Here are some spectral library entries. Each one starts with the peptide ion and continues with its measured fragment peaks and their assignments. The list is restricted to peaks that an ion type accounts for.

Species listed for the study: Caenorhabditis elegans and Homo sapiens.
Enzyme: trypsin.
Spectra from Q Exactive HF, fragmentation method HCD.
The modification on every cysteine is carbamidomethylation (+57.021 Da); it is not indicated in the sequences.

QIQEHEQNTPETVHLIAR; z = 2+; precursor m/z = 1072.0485
175.119 / 0.35 = y1
214.155 / 0.11 = a2
224.139 / 0.05 = b2-H2O
242.149 / 0.09 = b2
246.156 / 0.19 = y2
258.108 / 0.05 = QE internal
267.109 / 0.09 = EH internal
352.200 / 0.06 = b3-H2O
353.182 / 0.13 = b3-NH3
359.242 / 0.13 = y3
472.325 / 0.14 = y4
481.241 / 0.08 = b4-H2O
499.252 / 0.05 = b4
524.212 / 0.06 = QEHE internal
608.314 / 0.05 = a5
609.385 / 0.27 = y5
618.300 / 0.05 = b5-H2O
619.283 / 0.18 = b5-NH3
636.314 / 0.07 = b5
708.450 / 0.08 = y6
747.335 / 0.06 = b6-H2O
748.330 / 0.16 = b6-NH3
765.356 / 0.13 = b6
809.501 / 0.12 = y7
822.923 / 0.20 = y14(2+)
876.382 / 0.06 = b7-NH3
893.424 / 0.07 = b7
942.468 / 0.07 = y16-H2O(2+)
942.966 / 0.12 = y16-NH3(2+)
951.478 / 0.09 = y16(2+)
990.432 / 0.07 = b8-NH3
1035.594 / 0.59 = y9
1063.047 / 0.57 = p-H2O(2+)
1063.536 / 1.00 = p-NH3(2+)
1091.486 / 0.05 = b9-NH3
1108.490 / 0.05 = b9
1136.641 / 0.20 = y10
1250.688 / 0.30 = y11
1360.718 / 0.05 = y12-H2O
1361.717 / 0.11 = y12-NH3
1378.742 / 0.34 = y12
1507.783 / 0.35 = y13
1644.839 / 0.18 = y14
1773.887 / 0.09 = y15
Estimated confidence: 99%

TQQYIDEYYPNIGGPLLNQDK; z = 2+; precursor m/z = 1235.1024
212.103 / 0.11 = b2-H2O
230.114 / 0.41 = b2
245.077 / 0.08 = DE internal
257.124 / 0.08 = QQ internal
262.140 / 0.06 = y2
264.134 / 0.11 = QY-CO internal
292.129 / 0.17 = QY internal
325.187 / 0.10 = PNI internal
341.145 / 0.07 = b3-NH3
358.173 / 0.46 = b3
375.165 / 0.07 = YPN internal
390.200 / 0.06 = y3
405.214 / 0.09 = QYI internal
408.140 / 0.09 = DEY internal
438.271 / 0.10 = PLLN internal
487.215 / 0.09 = y4-NH3
488.254 / 0.06 = YPNI internal
493.239 / 0.09 = a4
503.222 / 0.10 = b4-H2O
504.243 / 0.27 = y4
520.240 / 0.06 = QYID internal
521.234 / 0.35 = b4
617.325 / 0.17 = y5
634.322 / 0.07 = b5
827.462 / 0.22 = y7
878.385 / 0.06 = b7
884.485 / 0.22 = y8
924.478 / 0.06 = y9-NH3
941.506 / 0.51 = y9
1054.590 / 0.14 = y10
1226.085 / 0.09 = p-H2O(2+)
1248.661 / 0.16 = y12-NH3
1265.685 / 1.00 = y12
1428.748 / 0.29 = y13
1591.811 / 0.11 = y14
1835.892 / 0.13 = y16
1948.957 / 0.06 = y17
Estimated confidence: 99%

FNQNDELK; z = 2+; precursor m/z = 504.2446
84.045 / 0.10 = imm E-H2O
84.081 / 0.24 = imm K-NH3
86.097 / 0.79 = imm L/I
87.056 / 0.09 = imm N
88.040 / 0.05 = imm D
101.071 / 0.10 = imm Q
102.056 / 0.11 = imm E
120.081 / 1.00 = imm F
129.102 / 0.46 = y1-H2O
130.087 / 0.21 = y1-NH3
147.113 / 0.52 = y1
245.094 / 0.06 = b2-NH3
260.197 / 0.12 = y2
262.118 / 0.05 = b2
371.232 / 0.04 = y3-H2O
618.311 / 0.06 = y5
729.342 / 0.05 = y6-NH3
860.414 / 0.06 = y7
Estimated confidence: 98%

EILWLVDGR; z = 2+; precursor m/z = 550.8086
84.045 / 0.08 = imm E-H2O
86.097 / 1.00 = imm L/I
102.055 / 0.10 = a1
158.092 / 0.03 = y1-NH3
159.092 / 0.22 = imm W
175.119 / 0.13 = y1
215.139 / 0.40 = a2
225.124 / 0.05 = b2-H2O
232.141 / 0.33 = y2
243.134 / 0.21 = b2
272.175 / 0.08 = LW-CO internal
300.171 / 0.08 = LW internal
347.168 / 0.07 = y3
356.216 / 0.04 = b3
446.235 / 0.12 = y4
524.287 / 0.03 = b4-H2O
559.320 / 0.24 = y5
745.399 / 0.18 = y6
858.483 / 0.12 = y7
Estimated confidence: 99%

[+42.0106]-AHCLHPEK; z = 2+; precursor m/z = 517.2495
84.045 / 0.08 = imm E-H2O
84.081 / 0.42 = imm K-NH3
86.097 / 0.44 = imm L/I
102.055 / 0.27 = imm E
110.072 / 0.77 = imm H
129.102 / 0.91 = y1-H2O
130.087 / 0.44 = y1-NH3
147.113 / 1.00 = y1
251.112 / 0.20 = b2
258.145 / 0.54 = y2-H2O
276.155 / 0.58 = y2
373.208 / 0.35 = y3
460.722 / 0.09 = y7(2+)
524.229 / 0.19 = b4
783.373 / 0.08 = y6
Estimated confidence: 99%

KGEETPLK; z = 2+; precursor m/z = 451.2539
70.066 / 0.46 = imm P
74.061 / 0.08 = imm T
84.045 / 0.20 = imm E-H2O
84.081 / 1.00 = imm K-NH3
86.097 / 0.40 = imm L/I
101.107 / 0.06 = a1
102.055 / 0.24 = imm E
129.103 / 0.72 = y1-H2O
130.087 / 0.41 = y1-NH3
147.113 / 0.63 = y1
260.195 / 0.06 = y2
357.250 / 0.16 = y3
442.740 / 0.13 = p-NH3(2+)
527.241 / 0.06 = b5-H2O
545.256 / 0.12 = b5
773.404 / 0.16 = y7
Estimated confidence: 98%